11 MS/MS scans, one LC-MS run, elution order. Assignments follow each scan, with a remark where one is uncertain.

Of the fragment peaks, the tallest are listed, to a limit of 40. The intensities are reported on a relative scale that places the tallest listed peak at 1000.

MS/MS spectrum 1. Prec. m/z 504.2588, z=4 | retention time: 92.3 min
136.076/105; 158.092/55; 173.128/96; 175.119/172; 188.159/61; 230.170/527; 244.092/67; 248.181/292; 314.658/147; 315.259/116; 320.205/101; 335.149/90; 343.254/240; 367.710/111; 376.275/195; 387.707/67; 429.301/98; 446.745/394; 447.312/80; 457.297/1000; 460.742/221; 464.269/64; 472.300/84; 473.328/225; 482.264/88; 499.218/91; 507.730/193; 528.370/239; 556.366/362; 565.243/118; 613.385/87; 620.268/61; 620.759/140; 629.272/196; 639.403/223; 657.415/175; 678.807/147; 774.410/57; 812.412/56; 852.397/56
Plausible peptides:
1) [TMT6plex]-LNVTVQDQEEHRC[Carbamidomethyl]R isolated at M+1 (0.99)
Mods: a TMT 6/10/11-plex tag on the N-terminus and carbamidomethylation on C13 | Chemical formula: C79[13C]4H138N27[15N]O28S | Bond coverage: 10 of 13 | Measured neutral mass: 2013.006 Da (M+1 peak)
Ion assignments: 175.12 -> y1; 335.15 -> y2; 314.66 -> y4²⁺; 507.73 -> y7²⁺; 565.24 -> y8²⁺; 629.27 -> y9²⁺; 678.81 -> y10²⁺; 343.25 -> b1; 457.30 -> b2; 556.37 -> b3; 657.42 -> b4; 158.09 -> y1-NH3; 499.22 -> y7-NH3²⁺; 620.27 -> y9-H2O²⁺; 620.76 -> y9-NH3²⁺; 639.40 -> b4-H2O; 315.26 -> a1; 429.30 -> a2; 528.37 -> a3; 244.09 -> QD internal; 230.17 -> whole tag

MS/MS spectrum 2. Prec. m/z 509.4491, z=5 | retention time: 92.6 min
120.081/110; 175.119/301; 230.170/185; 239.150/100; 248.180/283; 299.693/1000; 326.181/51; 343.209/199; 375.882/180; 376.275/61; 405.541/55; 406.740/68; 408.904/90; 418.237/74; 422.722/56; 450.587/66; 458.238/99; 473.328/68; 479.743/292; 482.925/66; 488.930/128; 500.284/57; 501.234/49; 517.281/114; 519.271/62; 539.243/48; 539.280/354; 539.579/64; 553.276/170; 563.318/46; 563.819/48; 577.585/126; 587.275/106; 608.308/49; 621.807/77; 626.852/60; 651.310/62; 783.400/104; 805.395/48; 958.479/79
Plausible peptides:
1) [TMT6plex]-EREAENFHEEDDVDVRPAR isolated at M+1 (0.99)
Mods: a TMT 6/10/11-plex tag on the N-terminus | Chemical formula: C103[13C]4H165N32[15N]O39 | Bond coverage: 9 of 18 | Measured neutral mass: 2542.209 Da (M+1 peak)
Ion assignments: 175.12 -> y1; 343.21 -> y3; 299.69 -> y5²⁺; 406.74 -> y7²⁺; 422.72 -> b5²⁺; 958.48 -> b6; 479.74 -> b6²⁺; 553.28 -> b7²⁺; 621.81 -> b8²⁺; 539.24 -> b11³⁺; 577.59 -> b12³⁺; 326.18 -> y3-NH3; 120.08 -> immonium F; 230.17 -> whole tag; 539.58 -> b11³⁺+i

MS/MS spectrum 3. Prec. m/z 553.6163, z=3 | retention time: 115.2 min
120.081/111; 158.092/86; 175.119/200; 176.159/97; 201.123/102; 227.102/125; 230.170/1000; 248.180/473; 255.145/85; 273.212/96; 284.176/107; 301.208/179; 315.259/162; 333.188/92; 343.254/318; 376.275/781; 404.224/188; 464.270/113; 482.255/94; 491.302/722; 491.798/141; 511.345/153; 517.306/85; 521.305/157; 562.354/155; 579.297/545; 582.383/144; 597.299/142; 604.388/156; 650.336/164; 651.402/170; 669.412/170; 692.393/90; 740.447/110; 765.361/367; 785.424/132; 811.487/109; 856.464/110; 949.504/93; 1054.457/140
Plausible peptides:
1) [TMT6plex]-AYDADSSDIDK[TMT6plex] isolated at M+1 (0.99)
Mods: a TMT 6/10/11-plex tag on the N-terminus and a TMT 6/10/11-plex tag on K11 | Chemical formula: C65[13C]8H114N14[15N]2O27 | Bond coverage: 8 of 10 | Measured neutral mass: 1657.827 Da (M+1 peak)
Ion assignments: 376.28 -> y1; 491.30 -> y2; 604.39 -> y3; 301.21 -> b1; 464.27 -> b2; 579.30 -> b3; 650.34 -> b4; 765.36 -> b5; 1054.46 -> b8; 273.21 -> a1; 230.17 -> whole tag

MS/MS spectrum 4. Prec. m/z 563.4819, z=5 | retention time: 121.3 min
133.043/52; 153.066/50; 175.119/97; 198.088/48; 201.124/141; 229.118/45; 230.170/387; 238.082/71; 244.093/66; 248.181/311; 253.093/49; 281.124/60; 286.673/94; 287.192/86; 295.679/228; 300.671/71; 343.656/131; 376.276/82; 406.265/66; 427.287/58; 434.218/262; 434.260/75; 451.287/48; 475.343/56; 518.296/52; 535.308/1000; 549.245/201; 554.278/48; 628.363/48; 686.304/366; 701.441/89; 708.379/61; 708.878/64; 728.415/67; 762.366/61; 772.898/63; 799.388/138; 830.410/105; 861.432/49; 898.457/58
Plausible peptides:
1) [TMT6plex]-GFM[Oxidation]TNGADIDEC[Carbamidomethyl]K[TMT6plex]VIHDVC[Carbamidomethyl]R isolated at M+2 (0.90)
2) [TMT6plex]-GFM[Oxidation]TN[Deamidated]GADIDEC[Carbamidomethyl]K[TMT6plex]VIHDVC[Carbamidomethyl]R isolated at M+1 (0.10)
Mods: a TMT 6/10/11-plex tag on the N-terminus, oxidation on M3, carbamidomethylation on C12, a TMT 6/10/11-plex tag on K13 and carbamidomethylation on C19 | Chemical formula: C112[13C]8H193N31[15N]2O38S3 | Bond coverage: 12 of 19 | Measured neutral mass: 2812.373 Da (M+2 peak)
Ion assignments, taking the likeliest candidate: 175.12 -> y1; 434.22 -> y3; 549.25 -> y4; 686.30 -> y5; 343.66 -> y5²⁺; 799.39 -> y6; 898.46 -> y7; 628.36 -> y8²⁺; 708.38 -> y9²⁺; 772.90 -> y10²⁺; 830.41 -> y11²⁺; 287.19 -> b1; 434.26 -> b2; 406.27 -> a2; 244.09 -> GAD internal; 762.37 -> DEC[Carbamidomethyl]K[TMT6plex] internal; 133.04 -> immonium C(cam); 230.17 -> whole tag; 708.88 -> y9²⁺+i

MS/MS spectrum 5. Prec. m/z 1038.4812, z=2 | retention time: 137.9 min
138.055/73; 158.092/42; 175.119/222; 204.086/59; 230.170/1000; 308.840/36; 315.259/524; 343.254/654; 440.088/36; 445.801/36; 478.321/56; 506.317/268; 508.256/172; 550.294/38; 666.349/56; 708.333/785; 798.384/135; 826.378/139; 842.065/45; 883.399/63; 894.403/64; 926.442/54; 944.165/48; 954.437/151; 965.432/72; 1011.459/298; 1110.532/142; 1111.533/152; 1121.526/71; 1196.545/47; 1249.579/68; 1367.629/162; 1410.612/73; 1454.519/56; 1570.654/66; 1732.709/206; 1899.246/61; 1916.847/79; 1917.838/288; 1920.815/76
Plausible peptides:
1) [TMT6plex]-IYC[Carbamidomethyl]C[Carbamidomethyl]GAGVAADAEMTTR isolated at M+1 (0.99)
Mods: a TMT 6/10/11-plex tag on the N-terminus, carbamidomethylation on C3 and carbamidomethylation on C4 | Chemical formula: C82[13C]4H140N23[15N]O29S3 | Bond coverage: 12 of 16 | Measured neutral mass: 2074.948 Da (M+1 peak)
Ion assignments: 175.12 -> y1; 508.26 -> y4; 708.33 -> y6; 894.40 -> y8; 965.43 -> y9; 1121.53 -> y11; 1249.58 -> y13; 1732.71 -> y16; 343.25 -> b1; 506.32 -> b2; 666.35 -> b3; 826.38 -> b4; 883.40 -> b5; 954.44 -> b6; 1011.46 -> b7; 1110.53 -> b8; 1367.63 -> b11; 158.09 -> y1-NH3; 315.26 -> a1; 478.32 -> a2; 798.38 -> a4; 926.44 -> a6; 230.17 -> whole tag; 1111.53 -> b8+i

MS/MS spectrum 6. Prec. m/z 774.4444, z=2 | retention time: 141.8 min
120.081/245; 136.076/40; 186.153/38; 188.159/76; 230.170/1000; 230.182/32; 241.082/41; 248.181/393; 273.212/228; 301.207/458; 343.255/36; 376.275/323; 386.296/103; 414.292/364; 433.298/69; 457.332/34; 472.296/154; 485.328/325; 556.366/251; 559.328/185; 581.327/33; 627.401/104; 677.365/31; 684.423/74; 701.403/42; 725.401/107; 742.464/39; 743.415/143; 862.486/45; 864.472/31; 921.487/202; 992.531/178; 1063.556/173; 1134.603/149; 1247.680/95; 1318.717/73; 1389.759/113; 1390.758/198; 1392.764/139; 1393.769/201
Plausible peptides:
1) [TMT6plex]-ALAAAGYD[Dehydrated]VEK[TMT6plex] (0.55)
2) [TMT6plex]-ALAAAGYDVE[Dehydrated]K[TMT6plex] (0.30)
Measured neutral mass: 1546.874 Da
Ion assignments, taking the likeliest candidate: 376.28 -> y1; 701.40 -> y4; 864.47 -> y5; 921.49 -> y6; 992.53 -> y7; 1063.56 -> y8; 1134.60 -> y9; 1247.68 -> y10; 301.21 -> b1; 414.29 -> b2; 485.33 -> b3; 556.37 -> b4; 627.40 -> b5; 684.42 -> b6; 273.21 -> a1; 386.30 -> a2; 457.33 -> a3; 136.08 -> immonium Y; 230.17 -> whole tag

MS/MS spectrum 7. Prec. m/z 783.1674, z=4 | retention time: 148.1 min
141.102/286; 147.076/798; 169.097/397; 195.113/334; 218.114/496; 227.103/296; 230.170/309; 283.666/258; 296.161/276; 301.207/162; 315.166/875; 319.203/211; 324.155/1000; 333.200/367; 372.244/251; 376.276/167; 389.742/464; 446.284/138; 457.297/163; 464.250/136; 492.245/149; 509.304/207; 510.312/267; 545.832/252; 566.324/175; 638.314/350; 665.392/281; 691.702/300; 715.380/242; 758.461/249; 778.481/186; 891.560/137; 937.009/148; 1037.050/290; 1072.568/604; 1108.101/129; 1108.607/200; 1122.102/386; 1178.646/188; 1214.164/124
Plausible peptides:
1) [TMT6plex]-AAHGVLLQALDEM[Oxidation]RADAEAVLAPPEPAQ isolated at M+1 (0.90)
Mods: a TMT 6/10/11-plex tag on the N-terminus and oxidation on M13 | Chemical formula: C133[13C]4H223N36[15N]O44S | Bond coverage: 13 of 27 | Measured neutral mass: 3128.640 Da (M+1 peak)
Ion assignments: 147.08 -> y1; 218.11 -> y2; 315.17 -> y3; 638.31 -> y6; 301.21 -> b1; 372.24 -> b2; 509.30 -> b3; 566.32 -> b4; 283.67 -> b4²⁺; 665.39 -> b5; 333.20 -> b5²⁺; 778.48 -> b6; 389.74 -> b6²⁺; 891.56 -> b7; 446.28 -> b7²⁺; 510.31 -> b8²⁺; 545.83 -> b9²⁺; 141.10 -> AP-CO internal; 169.10 -> AP internal; 195.11 -> PP internal; 227.10 -> PE internal; 324.16 -> PPE internal; 492.25 -> PPEPA internal; 230.17 -> whole tag

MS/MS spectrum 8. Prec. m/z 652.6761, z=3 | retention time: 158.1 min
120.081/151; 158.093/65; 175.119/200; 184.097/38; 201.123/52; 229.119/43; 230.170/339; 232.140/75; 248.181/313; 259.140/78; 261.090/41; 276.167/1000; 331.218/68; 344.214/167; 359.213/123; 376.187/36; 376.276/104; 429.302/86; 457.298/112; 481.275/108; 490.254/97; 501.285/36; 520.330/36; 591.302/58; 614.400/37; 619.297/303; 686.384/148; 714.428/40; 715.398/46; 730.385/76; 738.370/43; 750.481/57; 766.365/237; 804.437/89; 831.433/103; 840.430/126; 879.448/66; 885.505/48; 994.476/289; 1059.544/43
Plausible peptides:
1) [TMT6plex]-EMEFLDITSIRDTR isolated at M+1 (0.99)
Mods: a TMT 6/10/11-plex tag on the N-terminus | Chemical formula: C81[13C]4H140N21[15N]O28S | Bond coverage: 8 of 13 | Measured neutral mass: 1955.006 Da (M+1 peak)
Ion assignments: 175.12 -> y1; 276.17 -> y2; 481.28 -> y8²⁺; 359.21 -> b1; 490.25 -> b2; 619.30 -> b3; 766.37 -> b4; 879.45 -> b5; 994.48 -> b6; 840.43 -> b12²⁺; 158.09 -> y1-NH3; 259.14 -> y2-NH3; 730.39 -> y6-NH3; 831.43 -> y7-NH3; 1059.54 -> y9-NH3; 331.22 -> a1; 591.30 -> a3; 738.37 -> a4; 201.12 -> SI internal; 229.12 -> LD internal; 261.09 -> ME internal; 376.19 -> FLD internal; 120.08 -> immonium F; 230.17 -> whole tag

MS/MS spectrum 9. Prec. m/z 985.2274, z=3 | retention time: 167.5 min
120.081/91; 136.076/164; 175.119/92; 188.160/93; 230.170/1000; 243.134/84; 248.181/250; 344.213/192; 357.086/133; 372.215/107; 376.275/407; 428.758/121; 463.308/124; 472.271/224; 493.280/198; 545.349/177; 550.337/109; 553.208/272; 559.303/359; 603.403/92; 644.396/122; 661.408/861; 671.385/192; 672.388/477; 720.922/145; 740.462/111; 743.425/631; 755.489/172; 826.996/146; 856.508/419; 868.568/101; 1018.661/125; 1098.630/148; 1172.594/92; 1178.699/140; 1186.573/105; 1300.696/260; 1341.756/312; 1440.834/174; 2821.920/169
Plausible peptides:
1) [TMT6plex]-NQSIAIELSDLVVYC[Carbamidomethyl]K[TMT6plex]PTSK[TMT6plex] isolated at M+1 (0.99)
Mods: a TMT 6/10/11-plex tag on the N-terminus, carbamidomethylation on C15, a TMT 6/10/11-plex tag on K16 and a TMT 6/10/11-plex tag on K20 | Chemical formula: C123[13C]12H225N28[15N]3O39S | Bond coverage: 15 of 19 | Measured neutral mass: 2952.660 Da (M+1 peak)
Ion assignments: 376.28 -> y1; 463.31 -> y2; 661.41 -> y4; 1018.66 -> y5; 1178.70 -> y6; 1341.76 -> y7; 671.39 -> y7²⁺; 1440.83 -> y8; 720.92 -> y8²⁺; 827.00 -> y10²⁺; 344.21 -> b1; 472.27 -> b2; 559.30 -> b3; 672.39 -> b4; 743.43 -> b5; 856.51 -> b6; 1098.63 -> b8; 1300.70 -> b10; 644.40 -> a4; 243.13 -> IE internal; 136.08 -> immonium Y; 230.17 -> whole tag

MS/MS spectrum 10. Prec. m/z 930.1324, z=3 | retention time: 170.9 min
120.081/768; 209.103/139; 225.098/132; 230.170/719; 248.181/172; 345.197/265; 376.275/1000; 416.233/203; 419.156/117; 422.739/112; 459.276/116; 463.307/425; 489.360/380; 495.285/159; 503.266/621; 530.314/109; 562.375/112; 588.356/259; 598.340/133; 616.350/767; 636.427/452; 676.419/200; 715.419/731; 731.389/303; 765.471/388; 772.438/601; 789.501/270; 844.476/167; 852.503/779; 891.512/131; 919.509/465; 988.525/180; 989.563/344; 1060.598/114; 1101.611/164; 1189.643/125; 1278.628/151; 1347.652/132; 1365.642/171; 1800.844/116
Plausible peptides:
1) [TMT6plex]-DASIVGFFD[Dehydrated]DSFSEAHSEFLK[TMT6plex] (0.40)
2) [TMT6plex]-DASIVGFFDD[Dehydrated]SFSEAHSEFLK[TMT6plex] (0.40)
3) [TMT6plex]-DASIVGFFDDS[Dehydrated]FSEAHSEFLK[TMT6plex] (0.05)
Measured neutral mass: 2787.375 Da
Ion assignments, taking the likeliest candidate: 376.28 -> y1; 489.36 -> y2; 636.43 -> y3; 765.47 -> y4; 852.50 -> y5; 989.56 -> y6; 495.29 -> y6²⁺; 1060.60 -> y7; 1189.64 -> y8; 345.20 -> b1; 416.23 -> b2; 503.27 -> b3; 616.35 -> b4; 715.42 -> b5; 772.44 -> b6; 919.51 -> b7; 1278.63 -> b10; 1365.64 -> b11; 598.34 -> b4-H2O; 1347.65 -> b11-H2O; 588.36 -> a4; 891.51 -> a7; 209.10 -> AH internal; 225.10 -> HS internal; 120.08 -> immonium F; 230.17 -> whole tag

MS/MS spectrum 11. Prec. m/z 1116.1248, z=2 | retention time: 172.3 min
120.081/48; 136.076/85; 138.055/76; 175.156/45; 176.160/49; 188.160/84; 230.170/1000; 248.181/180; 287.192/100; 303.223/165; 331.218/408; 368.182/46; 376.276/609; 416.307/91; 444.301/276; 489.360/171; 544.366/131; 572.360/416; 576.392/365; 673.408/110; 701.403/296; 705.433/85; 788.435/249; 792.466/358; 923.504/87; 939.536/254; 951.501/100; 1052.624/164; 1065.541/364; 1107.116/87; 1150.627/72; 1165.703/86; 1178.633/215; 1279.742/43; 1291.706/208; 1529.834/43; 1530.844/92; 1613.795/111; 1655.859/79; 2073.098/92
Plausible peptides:
1) [TMT6plex]-TLQESYNLLFSESLK[TMT6plex] isolated at M+1 (0.99)
Mods: a TMT 6/10/11-plex tag on the N-terminus and a TMT 6/10/11-plex tag on K15 | Chemical formula: C96[13C]8H166N20[15N]2O31 | Bond coverage: 14 of 14 | Measured neutral mass: 2230.235 Da (M+1 peak)
Ion assignments: 376.28 -> y1; 489.36 -> y2; 576.39 -> y3; 705.43 -> y4; 792.47 -> y5; 939.54 -> y6; 1052.62 -> y7; 1165.70 -> y8; 1279.74 -> y9; 1529.83 -> y11; 331.22 -> b1; 444.30 -> b2; 572.36 -> b3; 701.40 -> b4; 788.44 -> b5; 951.50 -> b6; 1065.54 -> b7; 1178.63 -> b8; 1291.71 -> b9; 303.22 -> a1; 416.31 -> a2; 544.37 -> a3; 673.41 -> a4; 923.50 -> a6; 1150.63 -> a8; 1107.12 -> precursor-NH3²⁺; 120.08 -> immonium F; 136.08 -> immonium Y; 230.17 -> whole tag; 1530.84 -> y11+i

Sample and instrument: The sample was prepared from Homo sapiens. Digestion protease: trypsin. MS instrument: Q Exactive | fragmentation: HCD.